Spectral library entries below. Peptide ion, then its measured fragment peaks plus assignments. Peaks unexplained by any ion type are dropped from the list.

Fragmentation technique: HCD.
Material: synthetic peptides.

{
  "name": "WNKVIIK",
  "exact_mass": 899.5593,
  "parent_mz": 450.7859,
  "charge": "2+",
  "msms": [[129.10, 14, "y1-H2O+"], [130.09, 6, "y1-NH3+"], [147.11, 19, "y1+"], [159.09, 20, "imm. W"], [260.20, 7, "y2+"], [284.10, 6, "b2-NH3+"], [301.13, 7, "b2+"], [373.28, 4, "y3+"], [442.27, 100, "prec-NH3++"], [472.35, 8, "y4+"], [511.27, 3, "b4-NH3+"], [528.29, 3, "b4+"], [600.44, 17, "y5+"], [624.35, 5, "b5-NH3+"], [641.38, 7, "b5+"], [714.49, 14, "y6+"], [726.47, 4, "a6+"], [737.44, 2, "b6-NH3+"], [754.46, 11, "b6+"]]
}
ID confidence: almost certain, 99%